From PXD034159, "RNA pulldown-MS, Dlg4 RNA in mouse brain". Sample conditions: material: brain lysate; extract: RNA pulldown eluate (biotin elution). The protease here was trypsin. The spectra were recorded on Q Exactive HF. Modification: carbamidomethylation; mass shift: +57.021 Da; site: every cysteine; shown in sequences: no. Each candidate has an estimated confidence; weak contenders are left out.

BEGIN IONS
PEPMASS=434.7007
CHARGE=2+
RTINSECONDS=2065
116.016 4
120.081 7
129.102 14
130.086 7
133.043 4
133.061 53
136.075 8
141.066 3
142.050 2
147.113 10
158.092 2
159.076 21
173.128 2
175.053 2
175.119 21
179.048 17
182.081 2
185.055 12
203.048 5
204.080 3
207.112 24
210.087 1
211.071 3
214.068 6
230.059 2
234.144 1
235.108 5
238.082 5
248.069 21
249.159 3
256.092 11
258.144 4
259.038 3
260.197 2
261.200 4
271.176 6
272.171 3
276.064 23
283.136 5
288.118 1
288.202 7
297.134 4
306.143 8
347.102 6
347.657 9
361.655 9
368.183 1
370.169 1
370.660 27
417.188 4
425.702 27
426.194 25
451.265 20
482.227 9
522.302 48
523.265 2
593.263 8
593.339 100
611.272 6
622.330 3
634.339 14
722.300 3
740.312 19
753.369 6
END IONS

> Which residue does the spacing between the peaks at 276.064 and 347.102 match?
The gap is 71.038, which matches alanine (A), residue mass 71.037.

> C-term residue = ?
It is arginine (R).

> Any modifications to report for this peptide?
Modifications to report: none.

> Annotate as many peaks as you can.
175.119 y1 +R, 288.202 y2 +I, 522.302 y4 +SF, 593.339 y5 +A, 753.369 y6 +C, 276.064 b2 +DC, 347.102 b3 +A, 158.092 y1-NH3, 271.176 y2-NH3, 368.183 y6-H2O++, 248.069 a2, 141.066 int(AS-H2O), 159.076 int(AS), 207.112 int(SF-CO), 235.108 int(SF), 306.143 int(ASF), 120.081 immonium F, 133.043 immonium C(cam)

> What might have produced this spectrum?
DCASFIR [99%]

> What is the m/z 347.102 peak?
That peak, m/z 347.102, is b3: the first 3 residues (DCA), charge 1+.

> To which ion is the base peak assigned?
That's y5 at m/z 593.339, in other words the last 5 residues (ASFIR), charge 1+.

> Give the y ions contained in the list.
y1, y2, y4, y5 and y6.

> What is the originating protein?
Beta-1,3-galactosyl-O-glycosyl-glycoprotein beta-1,6-N-acetylglucosaminyltransferase (Gcnt1, Q09324), residues 99 to 105.